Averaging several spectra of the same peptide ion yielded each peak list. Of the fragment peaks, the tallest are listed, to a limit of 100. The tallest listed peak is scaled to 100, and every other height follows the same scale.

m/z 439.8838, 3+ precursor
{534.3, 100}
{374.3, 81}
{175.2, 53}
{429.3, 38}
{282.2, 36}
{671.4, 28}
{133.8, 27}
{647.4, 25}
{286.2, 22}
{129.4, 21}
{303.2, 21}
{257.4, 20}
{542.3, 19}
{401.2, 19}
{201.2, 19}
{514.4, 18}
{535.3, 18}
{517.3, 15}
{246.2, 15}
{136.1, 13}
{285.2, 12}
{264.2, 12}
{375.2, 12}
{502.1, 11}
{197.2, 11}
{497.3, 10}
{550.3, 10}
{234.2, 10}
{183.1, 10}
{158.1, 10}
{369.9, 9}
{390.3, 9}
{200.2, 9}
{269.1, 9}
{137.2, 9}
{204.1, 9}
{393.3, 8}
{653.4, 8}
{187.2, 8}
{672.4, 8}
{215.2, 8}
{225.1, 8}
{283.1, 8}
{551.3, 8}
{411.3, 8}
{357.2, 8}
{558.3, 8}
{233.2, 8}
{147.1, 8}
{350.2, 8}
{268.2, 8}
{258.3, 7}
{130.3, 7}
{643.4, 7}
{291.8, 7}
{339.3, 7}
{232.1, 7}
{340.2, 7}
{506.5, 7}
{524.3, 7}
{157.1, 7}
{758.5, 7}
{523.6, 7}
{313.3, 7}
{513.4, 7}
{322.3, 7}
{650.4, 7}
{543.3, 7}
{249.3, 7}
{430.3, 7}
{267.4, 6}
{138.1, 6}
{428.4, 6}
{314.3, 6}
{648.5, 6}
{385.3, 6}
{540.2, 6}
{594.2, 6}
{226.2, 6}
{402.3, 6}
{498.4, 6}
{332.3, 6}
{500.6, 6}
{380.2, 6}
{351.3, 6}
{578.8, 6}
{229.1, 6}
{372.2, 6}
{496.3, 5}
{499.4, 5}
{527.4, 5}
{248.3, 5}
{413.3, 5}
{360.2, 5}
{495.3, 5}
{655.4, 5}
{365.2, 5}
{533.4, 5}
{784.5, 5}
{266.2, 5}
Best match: GSHFIELC(cam)AQR
Assignment confidence: 99%
Next best: none
Formula: C56H88N18O17S; Calculated monoisotopic mass: 1316.6296 Da
Peak labels: y1-NH3+ at 158.1, y1+ at 175.2, b4++ at 215.2, b3-H2O+ at 264.2, b3+ at 282.2, y2-H2O+ at 285.2, y2-NH3+ at 286.2, y2+ at 303.2, y3+ at 374.3, y3+ iso1 at 375.2, a4+ at 401.2, b4-H2O+ at 411.3, b4+ at 429.3, b4+ iso1 at 430.3, y4+ at 534.3, y4+ iso1 at 535.3, b5+ at 542.3, b5+ iso1 at 543.3, y5+ at 647.4, y5+ iso1 at 648.5, b6-H2O+ at 653.4, b6+ at 671.4, b6+ iso1 at 672.4, b7+ at 784.5

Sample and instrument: Taxon: Zea mays. Tandem mass spectra were obtained by HCD. Fragment tolerance: 0.5 m/z.